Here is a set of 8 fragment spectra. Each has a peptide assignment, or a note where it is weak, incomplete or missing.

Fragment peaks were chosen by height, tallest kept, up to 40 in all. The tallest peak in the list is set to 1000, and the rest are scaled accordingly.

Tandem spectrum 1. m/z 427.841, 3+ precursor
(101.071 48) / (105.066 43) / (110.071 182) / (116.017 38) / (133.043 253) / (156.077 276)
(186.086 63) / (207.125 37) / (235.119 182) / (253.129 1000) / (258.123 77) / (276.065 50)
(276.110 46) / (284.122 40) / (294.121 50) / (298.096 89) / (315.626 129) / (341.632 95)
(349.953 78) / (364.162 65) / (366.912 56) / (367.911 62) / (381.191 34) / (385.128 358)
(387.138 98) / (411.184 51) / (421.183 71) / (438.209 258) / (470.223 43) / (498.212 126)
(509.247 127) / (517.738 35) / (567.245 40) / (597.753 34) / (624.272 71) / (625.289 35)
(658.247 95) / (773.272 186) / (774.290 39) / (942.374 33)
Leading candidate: SC[Carbamidomethyl]HLC[Carbamidomethyl]DAGQPH (0.99)
Protein match: Laminin subunit gamma-1 (LAMC1, P11047) | Protein positions: 88-98
Peak annotations:
* 101.071 = imm(Q)
* 110.071 = imm(H)
* 133.043 = imm(C(cam))
* 156.077 = y1
* 186.086 = internal-GQ
* 235.119 = y2-H2O
* 253.129 = y2
* 276.065 = internal-C[Carbamidomethyl]D
* 298.096 = internal-C[Carbamidomethyl]H
* 364.162 = y3-NH3
* 381.191 = y3
* 385.128 = b3
* 387.138 = b6++
* 421.183 = y4-NH3
* 438.209 = y4
* 498.212 = b4
* 509.247 = y5
* 624.272 = y6
* 658.247 = b5
* 773.272 = b6

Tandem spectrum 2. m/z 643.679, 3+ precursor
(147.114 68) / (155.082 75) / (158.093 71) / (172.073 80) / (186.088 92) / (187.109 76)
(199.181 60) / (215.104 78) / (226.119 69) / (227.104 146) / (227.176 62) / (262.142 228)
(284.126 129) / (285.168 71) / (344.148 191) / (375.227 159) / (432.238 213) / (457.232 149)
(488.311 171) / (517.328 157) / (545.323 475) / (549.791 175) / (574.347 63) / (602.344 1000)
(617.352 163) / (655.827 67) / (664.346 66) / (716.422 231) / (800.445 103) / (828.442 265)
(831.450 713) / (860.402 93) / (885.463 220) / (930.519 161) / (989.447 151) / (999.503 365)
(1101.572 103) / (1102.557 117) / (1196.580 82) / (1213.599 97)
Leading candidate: RQFLGPEGNVDVELIDK (0.99)
Protein match: Caspase recruitment domain-containing protein 8 (CARD8, Q9Y2G2) | Protein positions: 159-175
Peak annotations:
* 147.114 = y1
* 155.082 = internal-GP
* 172.073 = internal-GN
* 187.109 = internal-VD-CO
* 199.181 = internal-LI-CO
* 215.104 = internal-VD
* 227.104 = internal-PE
* 227.176 = internal-LI
* 262.142 = y2
* 284.126 = internal-GPE
* 285.168 = b2
* 344.148 = internal-DVE
* 375.227 = y3
* 432.238 = b3
* 457.232 = internal-DVEL
* 488.311 = y4
* 517.328 = a4
* 545.323 = b4
* 549.791 = b10++
* 574.347 = a5
* 602.344 = b5
* 617.352 = y5
* 655.827 = y12-NH3++
* 664.346 = y12++
* 716.422 = y6
* 800.445 = a7
* 828.442 = b7
* 831.450 = y7
* 885.463 = b8
* 930.519 = y8
* 999.503 = b9
* 1196.580 = b11-NH3
* 1213.599 = b11

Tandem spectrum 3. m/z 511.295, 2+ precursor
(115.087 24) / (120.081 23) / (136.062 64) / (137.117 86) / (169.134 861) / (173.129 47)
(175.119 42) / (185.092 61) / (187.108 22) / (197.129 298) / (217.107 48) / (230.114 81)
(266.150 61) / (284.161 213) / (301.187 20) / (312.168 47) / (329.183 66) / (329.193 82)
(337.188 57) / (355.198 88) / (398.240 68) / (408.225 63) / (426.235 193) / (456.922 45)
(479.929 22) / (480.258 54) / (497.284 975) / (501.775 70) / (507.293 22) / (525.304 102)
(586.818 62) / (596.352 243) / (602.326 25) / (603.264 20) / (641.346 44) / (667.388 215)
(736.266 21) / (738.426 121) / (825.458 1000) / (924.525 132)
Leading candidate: PVSAAVPAPGR (0.99)
Protein match: Rho GTPase-activating protein 17 (ARHGAP17, Q68EM7) | Protein positions: 582-592
Peak annotations:
* 169.134 = a2
* 175.119 = y1
* 187.108 = internal-VS
* 197.129 = b2
* 230.114 = internal-SAA
* 266.150 = b3-H2O
* 284.161 = b3
* 312.168 = y3-NH3
* 329.183 = internal-VSAA
* 329.193 = y3
* 337.188 = b4-H2O
* 355.198 = b4
* 398.240 = a5
* 408.225 = b5-H2O
* 426.235 = b5
* 480.258 = y5-NH3
* 497.284 = y5
* 507.293 = b6-H2O
* 525.304 = b6
* 596.352 = y6
* 667.388 = y7
* 738.426 = y8
* 825.458 = y9
* 924.525 = y10

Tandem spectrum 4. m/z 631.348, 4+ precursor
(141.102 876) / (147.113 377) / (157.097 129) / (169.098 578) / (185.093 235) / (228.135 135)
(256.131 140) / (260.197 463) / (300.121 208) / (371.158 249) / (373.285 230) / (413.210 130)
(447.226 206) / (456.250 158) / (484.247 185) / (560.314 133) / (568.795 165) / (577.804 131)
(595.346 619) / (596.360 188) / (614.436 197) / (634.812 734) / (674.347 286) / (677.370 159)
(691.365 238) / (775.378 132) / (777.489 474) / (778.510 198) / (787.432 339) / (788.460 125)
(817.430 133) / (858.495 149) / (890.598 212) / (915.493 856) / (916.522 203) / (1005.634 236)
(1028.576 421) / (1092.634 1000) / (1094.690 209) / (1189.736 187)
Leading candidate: GVTEWYELRKAPSDLYQIILK (0.90)
Protein match: Calpain-1 catalytic subunit (CAPN1, P07384) | Protein positions: 220-240
Peak annotations:
* 147.113 = y1
* 157.097 = b2
* 256.131 = internal-APS
* 260.197 = y2
* 300.121 = internal-PSD
* 371.158 = internal-APSD
* 373.285 = y3
* 595.346 = y10++
* 596.360 = y15+++
* 777.489 = y6
* 1092.634 = y9
Probable second peptide in the scan: FRGHLDNISNNLLIGAINIENGK/4 at m/z 631.34, with y6 674.347, y7 787.432, y9 915.493, y10 1028.576

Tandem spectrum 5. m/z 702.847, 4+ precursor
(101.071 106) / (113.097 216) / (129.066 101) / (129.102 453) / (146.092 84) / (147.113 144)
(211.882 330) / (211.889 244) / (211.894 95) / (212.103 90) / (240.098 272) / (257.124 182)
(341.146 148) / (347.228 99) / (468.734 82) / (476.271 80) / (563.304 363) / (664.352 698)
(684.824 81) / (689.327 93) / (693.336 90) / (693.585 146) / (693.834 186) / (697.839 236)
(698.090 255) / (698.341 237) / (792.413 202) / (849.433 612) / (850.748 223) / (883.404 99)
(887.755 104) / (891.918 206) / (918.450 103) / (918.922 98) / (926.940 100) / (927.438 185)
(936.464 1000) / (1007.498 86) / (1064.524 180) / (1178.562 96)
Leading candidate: KDTKKIEGKDEKNDN[Deamidated]GASGQTSESIK (0.45); or KDTKKIEGKDEKN[Deamidated]DNGASGQTSESIK (0.30); or KDTKKIEGKDEKNDNGASGQTSESIK picked at isotope +1 (0.15)
Protein match: SAFB-like transcription modulator (SLTM, Q9NWH9) | Protein positions: 516-541
Peak annotations for the leading candidate:
* 101.071 = imm(Q)
* 129.066 = internal-GA
* 129.102 = y1-H2O
* 147.113 = y1
* 347.228 = y3
* 468.734 = y9++
* 476.271 = y4
* 563.304 = y5
* 664.352 = y6
* 792.413 = y7
* 849.433 = y8
* 918.450 = y9-H2O
* 936.464 = y9
* 1007.498 = y10
* 1064.524 = y11

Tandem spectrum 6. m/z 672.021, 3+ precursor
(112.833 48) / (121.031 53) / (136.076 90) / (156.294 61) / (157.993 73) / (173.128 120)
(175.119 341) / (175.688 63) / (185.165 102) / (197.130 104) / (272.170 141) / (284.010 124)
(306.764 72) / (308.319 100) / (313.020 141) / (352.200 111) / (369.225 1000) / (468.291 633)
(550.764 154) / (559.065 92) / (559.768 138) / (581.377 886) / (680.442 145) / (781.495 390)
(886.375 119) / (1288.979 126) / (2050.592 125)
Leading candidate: TDPPQESYTTITVLVPPR (0.90)
Protein match: Cell adhesion molecule 1 (CADM1, Q9BY67) | Protein positions: 128-145
Peak annotations:
* 136.076 = imm(Y)
* 175.119 = y1
* 197.130 = internal-VP
* 272.170 = y2
* 352.200 = y3-NH3
* 369.225 = y3
* 468.291 = y4
* 581.377 = y5
* 680.442 = y6
* 781.495 = y7

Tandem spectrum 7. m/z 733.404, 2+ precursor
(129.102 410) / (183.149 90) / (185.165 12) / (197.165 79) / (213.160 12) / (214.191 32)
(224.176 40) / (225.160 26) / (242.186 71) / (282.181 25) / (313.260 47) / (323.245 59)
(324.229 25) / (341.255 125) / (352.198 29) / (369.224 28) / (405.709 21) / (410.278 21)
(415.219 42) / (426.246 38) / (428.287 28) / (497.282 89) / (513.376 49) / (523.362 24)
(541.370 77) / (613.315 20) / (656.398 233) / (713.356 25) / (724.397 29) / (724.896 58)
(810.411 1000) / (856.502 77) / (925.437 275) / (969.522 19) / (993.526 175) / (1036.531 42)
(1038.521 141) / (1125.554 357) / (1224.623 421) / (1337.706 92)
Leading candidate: KIVSLDPSEAGPPR (0.99)
Protein match: Signaling lymphocytic activation molecule (SLAMF1, Q13291) | Protein positions: 77-90
Peak annotations:
* 185.165 = internal-IV-CO
* 213.160 = internal-IV
* 214.191 = a2
* 224.176 = b2-H2O
* 225.160 = b2-NH3
* 242.186 = b2
* 313.260 = a3
* 323.245 = b3-H2O
* 324.229 = b3-NH3
* 341.255 = b3
* 352.198 = y3-NH3
* 369.224 = y3
* 405.709 = y8++
* 410.278 = b4-H2O
* 415.219 = internal-VSLD
* 426.246 = y4
* 428.287 = b4
* 497.282 = y5
* 513.376 = a5
* 523.362 = b5-H2O
* 541.370 = b5
* 656.398 = b6
* 713.356 = y7
* 724.397 = precursor-H2O++
* 724.896 = precursor-NH3++
* 810.411 = y8
* 925.437 = y9
* 969.522 = b9
* 1038.521 = y10
* 1125.554 = y11
* 1224.623 = y12
* 1337.706 = y13

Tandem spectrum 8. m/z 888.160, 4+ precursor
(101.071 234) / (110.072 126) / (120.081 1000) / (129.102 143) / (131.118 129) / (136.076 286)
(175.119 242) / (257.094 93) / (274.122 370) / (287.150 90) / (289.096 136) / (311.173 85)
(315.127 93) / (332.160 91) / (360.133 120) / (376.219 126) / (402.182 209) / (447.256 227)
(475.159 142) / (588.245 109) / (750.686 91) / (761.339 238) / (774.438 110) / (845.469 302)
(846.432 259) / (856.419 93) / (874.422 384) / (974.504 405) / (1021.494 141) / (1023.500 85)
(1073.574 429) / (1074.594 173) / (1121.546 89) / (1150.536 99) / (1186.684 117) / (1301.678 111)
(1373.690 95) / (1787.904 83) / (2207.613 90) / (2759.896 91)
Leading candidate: AEEPGFLEGEDGEDTAKIC[Carbamidomethyl]QADIVEAVDIASAAK picked at isotope +1 (0.35); or AEEPGFLEGEDGEDTAKIC[Carbamidomethyl]Q[Deamidated]ADIVEAVDIASAAK (0.25)
Deamidation and a 13C precursor both add about 1 Da.
Peak annotations for the leading candidate:
* 101.071 = imm(Q)
* 120.081 = imm(F)
* 129.102 = y1-H2O
* 315.127 = internal-QAD
* 360.133 = internal-C[Carbamidomethyl]QA
* 376.219 = y4
* 402.182 = internal-IC[Carbamidomethyl]Q
* 447.256 = y5
* 475.159 = internal-C[Carbamidomethyl]QAD
* 774.438 = y8
* 845.469 = y9
* 974.504 = y10
* 1073.574 = y11
* 1186.684 = y12
* 1301.678 = y13

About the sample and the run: Organism(s): Homo sapiens. Fragmentation | HCD.